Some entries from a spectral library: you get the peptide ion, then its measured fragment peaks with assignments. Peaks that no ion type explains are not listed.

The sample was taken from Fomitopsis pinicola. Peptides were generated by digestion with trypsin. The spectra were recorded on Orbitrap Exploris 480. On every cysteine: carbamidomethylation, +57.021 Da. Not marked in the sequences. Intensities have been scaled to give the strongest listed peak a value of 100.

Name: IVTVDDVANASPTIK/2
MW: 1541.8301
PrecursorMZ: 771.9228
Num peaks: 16
129.102 38 y1-H2O
130.087 20 y1-NH3
147.112 28 y1
185.165 100 a2
213.160 69 b2
296.197 30 b3-H2O
314.208 18 b3
431.175 17 internal-TVDD
458.297 63 y4
545.335 27 y5
730.406 21 y7
801.446 61 y8
1015.540 19 y10
1130.575 72 y11
1229.618 30 y12
1330.693 57 y13
Posterior probability: 98%

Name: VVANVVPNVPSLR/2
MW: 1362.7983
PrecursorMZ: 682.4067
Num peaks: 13
171.150 28 a2
186.088 14 internal-AN
199.144 31 b2
214.119 11 internal-NV
285.156 16 internal-VAN
384.224 21 b4
466.267 15 b5-NH3
472.285 8 y4
483.293 10 b5
782.451 100 y7
881.523 35 y8
1094.632 15 y10
1165.673 20 y11
Posterior probability: 99%

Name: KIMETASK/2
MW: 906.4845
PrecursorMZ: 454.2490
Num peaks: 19
129.103 100 y1-H2O
130.087 15 y1-NH3
147.113 26 y1
214.192 3 a2
216.135 5 y2-H2O
224.177 3 b2-H2O
225.159 3 b2-NH3
234.146 13 y2
242.187 2 b2
305.183 5 y3
362.139 2 internal-MET
406.232 10 y4
433.176 2 internal-META
445.738 5 p-NH3²⁺
517.263 2 y5-H2O
535.277 5 y5
666.314 30 y6
761.386 3 b7
779.398 19 y7
Posterior probability: 99%